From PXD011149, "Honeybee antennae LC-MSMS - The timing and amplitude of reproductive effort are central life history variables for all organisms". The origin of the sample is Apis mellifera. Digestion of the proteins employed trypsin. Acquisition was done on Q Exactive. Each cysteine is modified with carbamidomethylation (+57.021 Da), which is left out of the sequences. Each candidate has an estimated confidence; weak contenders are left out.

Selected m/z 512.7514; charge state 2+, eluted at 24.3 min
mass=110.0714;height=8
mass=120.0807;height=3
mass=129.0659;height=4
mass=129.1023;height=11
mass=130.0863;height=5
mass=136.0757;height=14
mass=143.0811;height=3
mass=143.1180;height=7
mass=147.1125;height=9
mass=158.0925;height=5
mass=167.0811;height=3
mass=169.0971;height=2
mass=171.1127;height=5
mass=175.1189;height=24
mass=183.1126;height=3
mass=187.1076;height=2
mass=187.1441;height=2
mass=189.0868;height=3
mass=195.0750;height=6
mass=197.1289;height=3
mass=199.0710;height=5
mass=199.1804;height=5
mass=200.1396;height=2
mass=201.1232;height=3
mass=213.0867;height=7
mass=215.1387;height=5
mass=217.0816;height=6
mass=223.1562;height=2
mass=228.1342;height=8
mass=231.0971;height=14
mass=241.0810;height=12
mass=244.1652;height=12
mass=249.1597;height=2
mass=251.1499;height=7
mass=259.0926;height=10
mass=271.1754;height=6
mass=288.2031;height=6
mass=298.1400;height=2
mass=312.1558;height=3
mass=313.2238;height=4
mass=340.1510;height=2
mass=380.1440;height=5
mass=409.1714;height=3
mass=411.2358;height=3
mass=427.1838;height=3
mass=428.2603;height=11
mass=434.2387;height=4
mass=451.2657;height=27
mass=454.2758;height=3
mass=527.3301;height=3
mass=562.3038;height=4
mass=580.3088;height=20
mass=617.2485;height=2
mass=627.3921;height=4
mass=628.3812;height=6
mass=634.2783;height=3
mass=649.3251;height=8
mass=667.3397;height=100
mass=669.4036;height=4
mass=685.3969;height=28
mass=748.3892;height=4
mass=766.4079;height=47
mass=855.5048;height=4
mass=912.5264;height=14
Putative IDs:
- EEVSEYLR (99%)
Mods: none; Elemental formula: C44H69N11O17; Mass error: +0.9 ppm; Bonds covered: 6 of 7; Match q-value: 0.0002; From protein: peptidylprolyl isomerase (LOC413785, A0A7M7L3J3); Protein's organism: Apis mellifera; Residues whose order the peaks leave open: none
Peak identities:
* 136.0757 = imm. Y
* 158.0925 = y1-NH3
* 169.0971 = internal-VS-H2O
* 175.1189 = y1
* 187.1076 = internal-VS
* 189.0868 = internal-SE-CO
* 199.0710 = internal-SE-H2O
* 217.0816 = internal-SE
* 231.0971 = a2
* 241.0810 = b2-H2O
* 259.0926 = b2
* 271.1754 = y2-NH3
* 288.2031 = y2
* 340.1510 = b3-H2O
* 380.1440 = internal-SEY
* 427.1838 = b4-H2O
* 434.2387 = y3-NH3
* 451.2657 = y3
* 562.3038 = y4-H2O
* 580.3088 = y4
* 649.3251 = y5-H2O
* 667.3397 = y5
* 766.4079 = y6